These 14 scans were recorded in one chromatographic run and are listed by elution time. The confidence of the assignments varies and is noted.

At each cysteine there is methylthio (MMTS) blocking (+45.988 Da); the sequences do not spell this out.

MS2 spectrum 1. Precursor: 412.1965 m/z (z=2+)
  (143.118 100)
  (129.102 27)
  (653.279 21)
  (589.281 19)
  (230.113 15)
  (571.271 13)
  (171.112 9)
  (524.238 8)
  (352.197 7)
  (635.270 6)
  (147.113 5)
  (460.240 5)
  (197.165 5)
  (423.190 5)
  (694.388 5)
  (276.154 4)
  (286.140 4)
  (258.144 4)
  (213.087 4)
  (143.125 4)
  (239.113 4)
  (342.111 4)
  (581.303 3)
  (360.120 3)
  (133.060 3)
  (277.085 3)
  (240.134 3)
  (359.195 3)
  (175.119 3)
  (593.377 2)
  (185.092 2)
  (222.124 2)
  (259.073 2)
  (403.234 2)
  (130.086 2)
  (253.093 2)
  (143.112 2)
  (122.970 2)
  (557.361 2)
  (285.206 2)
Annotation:
147.113: y1
276.154: y2
423.190: y3
524.238: y4
653.279: y5
171.112: b2
129.102: y1-H2O
130.086: y1-NH3
258.144: y2-H2O
359.195: y3-CH4SO
460.240: y4-CH4SO
589.281: y5-CH4SO
635.270: y5-H2O
143.118: a2
259.073: int M[+15.9949]E-H2O
277.085: int M[+15.9949]E
Top hit: GIETM[+15.9949]EK
Chance of being right: 0.95
Molecular formula: C33H58N8O14S
Precursor neutral mass: 822.378 Da

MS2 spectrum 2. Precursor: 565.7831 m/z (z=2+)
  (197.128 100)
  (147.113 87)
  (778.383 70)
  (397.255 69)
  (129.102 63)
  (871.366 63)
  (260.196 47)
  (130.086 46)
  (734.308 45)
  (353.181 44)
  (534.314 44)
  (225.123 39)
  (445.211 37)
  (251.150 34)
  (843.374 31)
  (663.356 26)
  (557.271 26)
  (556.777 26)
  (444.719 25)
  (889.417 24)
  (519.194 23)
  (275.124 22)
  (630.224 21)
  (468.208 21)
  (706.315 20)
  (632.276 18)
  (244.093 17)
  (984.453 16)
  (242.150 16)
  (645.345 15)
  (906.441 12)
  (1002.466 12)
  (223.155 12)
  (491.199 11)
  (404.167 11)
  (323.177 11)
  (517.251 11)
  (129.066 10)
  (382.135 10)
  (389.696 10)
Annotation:
147.113: y1
663.356: y6
778.383: y7
389.696: y7 2+
906.441: y8
225.123: b2
353.181: b3
468.208: b4
984.453: b9
129.102: y1-H2O
130.086: y1-NH3
645.345: y6-H2O
323.177: y6-H2O 2+
889.417: y8-NH3
444.719: y8-H2O 2+
445.211: y8-NH3 2+
197.128: a2
556.777: parent-H2O 2+
557.271: parent-NH3 2+
242.150: int LQ
244.093: int QD
Top hit: [-17.0265]-QLQDRGMATK
Chance of being right: 0.65
Precursor neutral mass: 1129.552 Da

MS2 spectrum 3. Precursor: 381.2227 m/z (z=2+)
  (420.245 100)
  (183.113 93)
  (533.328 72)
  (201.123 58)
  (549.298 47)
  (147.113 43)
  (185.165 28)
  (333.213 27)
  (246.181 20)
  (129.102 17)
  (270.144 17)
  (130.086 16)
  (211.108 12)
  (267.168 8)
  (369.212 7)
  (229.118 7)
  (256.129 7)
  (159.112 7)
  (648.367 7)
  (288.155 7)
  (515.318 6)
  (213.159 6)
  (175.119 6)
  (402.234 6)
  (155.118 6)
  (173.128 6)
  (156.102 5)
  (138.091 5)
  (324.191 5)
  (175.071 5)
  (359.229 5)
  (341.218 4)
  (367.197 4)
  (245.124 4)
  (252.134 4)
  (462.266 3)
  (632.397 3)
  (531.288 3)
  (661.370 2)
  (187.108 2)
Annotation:
147.113: y1
246.181: y2
333.213: y3
420.245: y4
533.328: y5
267.168: y5 2+
632.397: y6
229.118: b2
129.102: y1-H2O
130.086: y1-NH3
402.234: y4-H2O
515.318: y5-H2O
211.108: b2-H2O
324.191: b3-H2O
201.123: a2
159.112: int SV-CO
175.071: int SS
185.165: int VL-CO
187.108: int SV
213.159: int VL
270.144: int LSS-H2O
288.155: int LSS
Top hit: EVLSSVK
Chance of being right: 0.98
Molecular formula: C33H60N8O12
Precursor neutral mass: 760.431 Da

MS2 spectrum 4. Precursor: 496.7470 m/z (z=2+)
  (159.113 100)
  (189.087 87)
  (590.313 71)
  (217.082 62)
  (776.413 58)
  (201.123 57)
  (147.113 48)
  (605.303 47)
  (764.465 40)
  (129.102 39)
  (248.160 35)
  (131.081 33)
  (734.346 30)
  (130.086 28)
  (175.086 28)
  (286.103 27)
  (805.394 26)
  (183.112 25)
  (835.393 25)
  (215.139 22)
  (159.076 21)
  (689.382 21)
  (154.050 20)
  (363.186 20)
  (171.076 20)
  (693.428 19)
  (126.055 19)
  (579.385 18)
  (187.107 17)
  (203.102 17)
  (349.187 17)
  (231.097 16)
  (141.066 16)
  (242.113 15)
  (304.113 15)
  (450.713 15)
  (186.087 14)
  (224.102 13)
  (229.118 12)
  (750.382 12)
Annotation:
147.113: y1
248.160: y2
363.186: y3
590.313: y6
689.382: y7
776.413: y8
217.082: b2
304.113: b3
129.102: y1-H2O
130.086: y1-NH3
286.103: b3-H2O
189.087: a2
Top hit: SESVGGIDTK
Chance of being right: 0.98
Molecular formula: C40H69N11O18
Precursor neutral mass: 991.479 Da

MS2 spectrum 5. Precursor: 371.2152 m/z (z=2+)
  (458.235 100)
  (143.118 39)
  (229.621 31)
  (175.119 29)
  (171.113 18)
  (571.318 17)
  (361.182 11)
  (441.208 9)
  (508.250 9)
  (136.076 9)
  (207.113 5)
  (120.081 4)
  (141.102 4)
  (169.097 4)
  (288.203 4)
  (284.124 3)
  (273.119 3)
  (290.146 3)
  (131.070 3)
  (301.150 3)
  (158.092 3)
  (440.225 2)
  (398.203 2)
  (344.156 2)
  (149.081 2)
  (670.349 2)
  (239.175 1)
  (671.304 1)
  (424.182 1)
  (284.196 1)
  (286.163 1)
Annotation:
175.119: y1
290.146: y2
361.182: y3
458.235: y4
229.621: y4 2+
571.318: y5
286.163: y5 2+
171.113: b2
284.196: b3
158.092: y1-NH3
273.119: y2-NH3
344.156: y3-NH3
440.225: y4-H2O
441.208: y4-NH3
143.118: a2
141.102: int PA-CO
169.097: int PA
284.124: int PAD
Top hit: GIIPADR
Chance of being right: 0.90
Molecular formula: C32H56N10O10
Precursor neutral mass: 740.416 Da

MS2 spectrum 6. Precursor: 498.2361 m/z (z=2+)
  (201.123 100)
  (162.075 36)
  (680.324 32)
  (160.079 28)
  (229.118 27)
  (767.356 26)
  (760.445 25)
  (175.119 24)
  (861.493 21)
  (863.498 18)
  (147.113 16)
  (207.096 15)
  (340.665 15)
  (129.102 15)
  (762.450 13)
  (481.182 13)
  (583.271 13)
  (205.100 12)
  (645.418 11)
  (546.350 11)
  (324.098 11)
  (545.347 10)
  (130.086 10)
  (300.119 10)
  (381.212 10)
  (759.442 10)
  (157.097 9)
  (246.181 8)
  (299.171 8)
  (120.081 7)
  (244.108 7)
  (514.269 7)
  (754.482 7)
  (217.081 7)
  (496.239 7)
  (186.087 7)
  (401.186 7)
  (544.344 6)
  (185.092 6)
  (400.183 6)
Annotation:
147.113: y1
381.212: y3
496.239: y4
583.271: y5
680.324: y6
340.665: y6 2+
767.356: y7
229.118: b2
129.102: y1-H2O
130.086: y1-NH3
201.123: a2
157.097: int SP-CO
185.092: int SP
300.119: int PSD
120.081: imm. F
Top hit: DLSPSDFSK
Chance of being right: 0.98
Molecular formula: C43H66N10O17
Precursor neutral mass: 994.458 Da

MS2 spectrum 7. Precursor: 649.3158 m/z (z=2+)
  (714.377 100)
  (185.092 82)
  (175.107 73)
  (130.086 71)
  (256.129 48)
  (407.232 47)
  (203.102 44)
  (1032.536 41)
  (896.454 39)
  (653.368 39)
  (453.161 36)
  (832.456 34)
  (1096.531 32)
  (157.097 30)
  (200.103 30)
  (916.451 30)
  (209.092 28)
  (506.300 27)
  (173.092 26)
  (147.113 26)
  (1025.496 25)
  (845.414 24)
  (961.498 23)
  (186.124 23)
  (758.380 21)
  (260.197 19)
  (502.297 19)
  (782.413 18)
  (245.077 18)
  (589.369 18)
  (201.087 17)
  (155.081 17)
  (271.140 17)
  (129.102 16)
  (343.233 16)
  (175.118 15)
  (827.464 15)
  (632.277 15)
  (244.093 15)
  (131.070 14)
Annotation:
175.118: y1
502.297: y4
714.377: y6
827.464: y7
209.092: b2-H2O
453.161: b4-H2O
Top hit: EPEDLPDEVVR
Chance of being right: 0.90
Molecular formula: C55H88N14O22
Precursor neutral mass: 1296.617 Da

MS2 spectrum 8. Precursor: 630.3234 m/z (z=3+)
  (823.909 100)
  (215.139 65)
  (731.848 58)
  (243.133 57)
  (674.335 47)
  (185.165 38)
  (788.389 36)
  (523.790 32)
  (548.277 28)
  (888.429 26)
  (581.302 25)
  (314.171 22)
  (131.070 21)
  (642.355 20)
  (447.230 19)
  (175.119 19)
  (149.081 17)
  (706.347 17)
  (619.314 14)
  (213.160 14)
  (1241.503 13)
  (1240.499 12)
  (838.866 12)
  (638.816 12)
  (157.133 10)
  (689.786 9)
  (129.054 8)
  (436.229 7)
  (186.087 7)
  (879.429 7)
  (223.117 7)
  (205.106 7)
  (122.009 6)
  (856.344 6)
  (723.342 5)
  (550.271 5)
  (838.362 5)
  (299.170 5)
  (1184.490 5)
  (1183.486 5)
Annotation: none made
Top hit: unidentified
Precursor neutral mass: 1887.948 Da
Some peaks fit a peptide that may have been co-isolated: VLGQLHGGPSSCSATGTNR [z=3] - y1 175.119, b2 213.160, y4 447.230, y5 548.277, y6 619.314, y7 706.347, y12 1183.486, y13 1240.499

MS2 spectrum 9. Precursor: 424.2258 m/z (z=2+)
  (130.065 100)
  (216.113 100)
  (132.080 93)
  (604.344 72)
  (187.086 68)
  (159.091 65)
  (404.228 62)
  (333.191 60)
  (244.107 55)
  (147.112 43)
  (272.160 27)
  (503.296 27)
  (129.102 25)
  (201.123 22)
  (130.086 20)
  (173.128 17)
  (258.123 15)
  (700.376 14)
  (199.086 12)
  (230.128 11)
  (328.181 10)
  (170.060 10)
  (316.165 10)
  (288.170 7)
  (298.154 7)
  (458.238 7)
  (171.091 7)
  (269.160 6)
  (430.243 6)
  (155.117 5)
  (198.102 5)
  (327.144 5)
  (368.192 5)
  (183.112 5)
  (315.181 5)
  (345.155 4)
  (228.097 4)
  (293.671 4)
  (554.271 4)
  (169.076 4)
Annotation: none made
Top hit: unidentified
Precursor neutral mass: 846.437 Da

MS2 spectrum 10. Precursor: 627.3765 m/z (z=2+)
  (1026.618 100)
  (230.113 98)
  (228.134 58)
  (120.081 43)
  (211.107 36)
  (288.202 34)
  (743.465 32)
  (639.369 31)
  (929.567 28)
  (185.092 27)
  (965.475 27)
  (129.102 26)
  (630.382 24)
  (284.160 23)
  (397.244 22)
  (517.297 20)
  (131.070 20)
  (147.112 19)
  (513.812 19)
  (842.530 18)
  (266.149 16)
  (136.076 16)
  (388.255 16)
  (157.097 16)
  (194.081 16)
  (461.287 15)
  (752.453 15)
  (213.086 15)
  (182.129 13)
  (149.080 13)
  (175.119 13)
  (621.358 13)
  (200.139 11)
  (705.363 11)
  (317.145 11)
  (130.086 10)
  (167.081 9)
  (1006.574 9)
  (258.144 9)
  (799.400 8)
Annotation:
147.112: y1
388.255: y3
517.297: y4
630.382: y5
743.465: y6
842.530: y7
929.567: y8
1026.618: y9
513.812: y9 2+
228.134: b2
129.102: y1-H2O
130.086: y1-NH3
258.144: y2-NH3
211.107: b2-NH3
200.139: a2
157.097: int PS-CO
167.081: int PS-H2O
185.092: int PS
266.149: int PSV-H2O
284.160: int PSV
397.244: int PSVL
639.369: int PSVLLE
Top hit: VQPSVLLELQK
Chance of being right: 0.99
Molecular formula: C57H100N14O17
Precursor neutral mass: 1252.738 Da

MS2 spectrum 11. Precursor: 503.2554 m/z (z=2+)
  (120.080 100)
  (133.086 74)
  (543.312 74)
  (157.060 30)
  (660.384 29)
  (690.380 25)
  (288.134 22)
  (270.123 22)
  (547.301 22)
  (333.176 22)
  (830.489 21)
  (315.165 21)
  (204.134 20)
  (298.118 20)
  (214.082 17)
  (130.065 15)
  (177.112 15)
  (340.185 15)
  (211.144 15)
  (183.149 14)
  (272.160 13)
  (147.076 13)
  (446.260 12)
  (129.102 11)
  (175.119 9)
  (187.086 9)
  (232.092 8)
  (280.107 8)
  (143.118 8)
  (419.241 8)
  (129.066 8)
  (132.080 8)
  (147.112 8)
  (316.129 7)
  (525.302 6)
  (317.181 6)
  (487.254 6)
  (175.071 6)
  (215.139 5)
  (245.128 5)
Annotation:
147.112: y1
204.134: y2
333.176: y3
446.260: y4
543.312: y5
272.160: y5 2+
690.380: y6
316.129: b2
129.102: y1-H2O
315.165: y3-H2O
525.302: y5-H2O
298.118: b2-H2O
288.134: a2
183.149: int PL-CO
211.144: int PL
245.128: int FP
340.185: int PLE
487.254: int FPLE
120.080: imm. F
Top hit: EWFPLEGK
Chance of being right: 0.98
Molecular formula: C49H68N10O13
Precursor neutral mass: 1004.496 Da
Probable co-eluting peptide: SSGLLQMLR [z=2] - b2 175.071, y1 175.119, b3 232.092, y3 419.241, y4 547.301, y5 660.384, y7 830.489

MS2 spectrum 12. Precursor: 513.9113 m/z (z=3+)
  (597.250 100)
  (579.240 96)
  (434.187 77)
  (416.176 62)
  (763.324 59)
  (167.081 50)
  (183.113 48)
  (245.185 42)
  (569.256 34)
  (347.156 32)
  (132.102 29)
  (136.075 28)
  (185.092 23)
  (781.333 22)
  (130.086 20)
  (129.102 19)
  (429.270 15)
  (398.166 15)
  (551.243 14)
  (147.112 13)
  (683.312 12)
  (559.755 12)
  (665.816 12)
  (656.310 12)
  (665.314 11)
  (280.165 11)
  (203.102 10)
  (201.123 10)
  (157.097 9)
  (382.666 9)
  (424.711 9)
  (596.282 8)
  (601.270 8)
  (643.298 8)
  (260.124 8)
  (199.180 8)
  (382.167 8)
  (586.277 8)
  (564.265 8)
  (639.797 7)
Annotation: none made
Top hit: not identified
Precursor neutral mass: 1538.712 Da

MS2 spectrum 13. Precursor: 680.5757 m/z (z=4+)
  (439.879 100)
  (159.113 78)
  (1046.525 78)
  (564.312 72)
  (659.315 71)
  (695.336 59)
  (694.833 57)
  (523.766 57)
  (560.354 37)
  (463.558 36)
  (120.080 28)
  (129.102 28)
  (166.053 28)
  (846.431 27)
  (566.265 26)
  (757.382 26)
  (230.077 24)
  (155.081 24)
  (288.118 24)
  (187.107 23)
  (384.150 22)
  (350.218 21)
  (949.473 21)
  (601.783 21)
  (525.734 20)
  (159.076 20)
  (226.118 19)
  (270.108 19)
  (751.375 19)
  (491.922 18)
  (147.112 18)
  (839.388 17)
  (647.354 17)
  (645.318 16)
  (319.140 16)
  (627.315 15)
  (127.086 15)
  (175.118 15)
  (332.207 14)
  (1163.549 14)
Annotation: none made
Top hit: unidentified
Precursor neutral mass: 2718.274 Da

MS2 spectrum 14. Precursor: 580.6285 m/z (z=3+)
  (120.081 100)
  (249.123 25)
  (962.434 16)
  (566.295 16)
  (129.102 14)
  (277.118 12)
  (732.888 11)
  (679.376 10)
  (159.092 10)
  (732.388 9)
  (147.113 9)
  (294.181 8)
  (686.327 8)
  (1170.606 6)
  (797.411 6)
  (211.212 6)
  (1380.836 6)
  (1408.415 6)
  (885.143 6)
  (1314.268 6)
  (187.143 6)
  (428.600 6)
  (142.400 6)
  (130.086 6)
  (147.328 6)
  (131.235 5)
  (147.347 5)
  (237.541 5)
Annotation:
147.113: y1
294.181: y2
566.295: y5
679.376: y6
277.118: b2
732.388: b5
962.434: b7
129.102: y1-H2O
130.086: y1-NH3
249.123: a2
120.081: imm. F
159.092: imm. W
Top hit: FEWLRDDVLSGQFK
Chance of being right: 0.98
Molecular formula: C81H118N20O23
Precursor neutral mass: 1738.864 Da

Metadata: Source organism: Marchantia polymorpha. The sample was digested using trypsin. Run on Orbitrap Exploris 480, fragmented with HCD.